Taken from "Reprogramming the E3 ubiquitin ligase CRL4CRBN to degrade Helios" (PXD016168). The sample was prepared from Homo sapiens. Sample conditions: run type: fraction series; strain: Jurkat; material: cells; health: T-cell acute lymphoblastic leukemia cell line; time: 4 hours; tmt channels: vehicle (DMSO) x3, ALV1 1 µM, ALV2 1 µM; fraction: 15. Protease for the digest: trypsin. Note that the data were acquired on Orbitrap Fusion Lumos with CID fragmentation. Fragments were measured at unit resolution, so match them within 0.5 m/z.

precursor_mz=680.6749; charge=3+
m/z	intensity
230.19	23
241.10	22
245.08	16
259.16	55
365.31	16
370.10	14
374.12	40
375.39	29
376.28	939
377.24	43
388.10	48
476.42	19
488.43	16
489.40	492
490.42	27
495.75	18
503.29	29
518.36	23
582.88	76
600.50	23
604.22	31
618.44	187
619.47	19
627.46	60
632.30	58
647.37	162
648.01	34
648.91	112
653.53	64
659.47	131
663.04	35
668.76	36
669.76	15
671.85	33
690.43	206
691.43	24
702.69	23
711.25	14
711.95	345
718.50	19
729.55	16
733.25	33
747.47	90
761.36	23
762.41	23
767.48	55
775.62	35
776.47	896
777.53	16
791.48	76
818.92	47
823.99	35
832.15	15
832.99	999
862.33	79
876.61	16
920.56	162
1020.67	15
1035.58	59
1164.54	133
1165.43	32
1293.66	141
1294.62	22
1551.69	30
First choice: (+229.16)-VM(+15.99)DVTEDEEEEIK(+229.16) (prob. 99%)
PTMs: a TMT 6/10/11-plex tag on the N-terminus, oxidation on M2 and a TMT 6/10/11-plex tag on K13
Calculated mass: 2039.0022 Da
Error: +0.3 ppm
Matched intensity: 80%
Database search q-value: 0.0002
Order taken from the database: V1-V4
Ions assigned: 832.99 -> b(12)^2+, 376.28 -> y(1), 776.47 -> b(11)^2+, 489.40 -> y(2), 711.95 -> b(10)^2+, 690.43 -> b(4), 618.44 -> y(3), 647.37 -> b(9)^2+, 920.56 -> b(6), 1293.66 -> b(9), 1164.54 -> b(8), 747.47 -> y(4), 582.88 -> b(8)^2+, 791.48 -> b(5), 1035.58 -> b(7), 767.48 -> b(11)-18^2+, 377.24 -> y(1) M+1, 823.99 -> b(12)-18^2+, 1165.43 -> b(8) M+1, 1551.69 -> b(11), 503.29 -> y(6)^2+, 490.42 -> y(2) M+1, 691.43 -> b(4) M+1, 518.36 -> b(7)^2+, 600.50 -> y(3)-18, 1294.62 -> b(9) M+1, 619.47 -> y(3) M+1